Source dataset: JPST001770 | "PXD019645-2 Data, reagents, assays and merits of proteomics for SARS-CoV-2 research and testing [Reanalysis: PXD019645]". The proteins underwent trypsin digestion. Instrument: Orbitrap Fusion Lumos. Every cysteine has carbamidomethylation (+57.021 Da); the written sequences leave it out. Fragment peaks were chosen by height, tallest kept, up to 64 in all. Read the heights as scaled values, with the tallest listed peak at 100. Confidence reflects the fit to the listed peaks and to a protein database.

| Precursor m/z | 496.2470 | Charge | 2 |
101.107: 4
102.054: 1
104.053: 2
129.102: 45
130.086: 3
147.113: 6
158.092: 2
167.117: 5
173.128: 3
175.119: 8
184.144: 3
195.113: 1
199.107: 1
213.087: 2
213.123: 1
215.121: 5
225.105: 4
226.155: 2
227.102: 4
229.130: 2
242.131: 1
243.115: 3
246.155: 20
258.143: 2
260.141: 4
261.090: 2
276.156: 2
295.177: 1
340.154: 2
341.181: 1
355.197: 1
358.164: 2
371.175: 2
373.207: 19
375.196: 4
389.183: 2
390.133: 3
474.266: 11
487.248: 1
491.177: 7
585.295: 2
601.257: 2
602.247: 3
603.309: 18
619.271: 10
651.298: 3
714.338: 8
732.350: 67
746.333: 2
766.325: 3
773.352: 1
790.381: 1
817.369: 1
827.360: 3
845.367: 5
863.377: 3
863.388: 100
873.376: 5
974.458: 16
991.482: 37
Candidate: KMEEVEAR
Confidence in the match: 0.99
Chemical formula: C40H70N12O15S
Matched intensity: 65%
Precursor neutral mass: 990.479 Da
Residues the ladder does not order: none
Fragment ions: 101.11: a1, 102.05: Imm-E, 104.05: Imm-M, 158.09: y1-17, 175.12: y1, 229.13: y2-17, 242.13: b2-18, 243.12: b2-17, 246.16: y2, 260.14: b2, 261.09: internal-ME, 358.16: y6-17^2, 371.18: b3-18, 375.20: y3, 389.18: b3, 390.13: internal-MEE, 474.27: y4, 487.25: precursor-18^2, 585.30: y5-18, 603.31: y5, 714.34: y6-18, 732.35: y6, 746.33: b6, 817.37: b7, 845.37: y7-18, 863.39: y7, 991.48: precursor